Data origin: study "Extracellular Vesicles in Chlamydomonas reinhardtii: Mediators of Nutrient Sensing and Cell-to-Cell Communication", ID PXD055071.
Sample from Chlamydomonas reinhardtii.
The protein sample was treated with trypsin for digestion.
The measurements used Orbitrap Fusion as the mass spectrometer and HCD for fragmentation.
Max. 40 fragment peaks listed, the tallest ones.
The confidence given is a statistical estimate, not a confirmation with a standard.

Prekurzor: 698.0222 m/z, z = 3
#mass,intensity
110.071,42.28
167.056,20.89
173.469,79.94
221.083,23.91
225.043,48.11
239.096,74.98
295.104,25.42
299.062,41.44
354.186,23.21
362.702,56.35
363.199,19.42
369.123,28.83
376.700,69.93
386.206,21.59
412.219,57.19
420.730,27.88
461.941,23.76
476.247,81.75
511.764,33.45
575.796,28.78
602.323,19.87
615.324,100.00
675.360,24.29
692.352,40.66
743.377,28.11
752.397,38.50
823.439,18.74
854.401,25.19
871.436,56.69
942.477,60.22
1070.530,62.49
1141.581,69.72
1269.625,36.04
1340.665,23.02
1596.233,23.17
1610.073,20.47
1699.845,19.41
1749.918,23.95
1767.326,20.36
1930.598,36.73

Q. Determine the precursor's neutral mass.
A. Subtract 1.00728 from the m/z and multiply the result by 3: 2091.045 Da.

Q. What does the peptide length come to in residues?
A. A total of 16 residues.

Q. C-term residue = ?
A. Arginine, written R.

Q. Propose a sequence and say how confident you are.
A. [TMT6plex]-EQQHAQAQAQQSQQPR
Certainty: 99%

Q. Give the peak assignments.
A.
| m/z | ion |
|---|---|
| 743.377 | y6 |
| 871.436 | y7 |
| 942.477 | y8 |
| 1070.530 | y9 |
| 1141.581 | y10 |
| 1269.625 | y11 |
| 1340.665 | y12 |
| 615.324 | b3 |
| 752.397 | b4 |
| 376.700 | b4^2 |
| 823.439 | b5 |
| 412.219 | b5^2 |
| 476.247 | b6^2 |
| 511.764 | b7^2 |
| 575.796 | b8^2 |
| 854.401 | y7-NH3 |
| 692.352 | precursor-NH3^3 |
| 110.071 | Imm-H |

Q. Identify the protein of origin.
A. Uncharacterized protein (CHLRE_03g203233v5, A0A2K3DZM9), residues 381 to 396.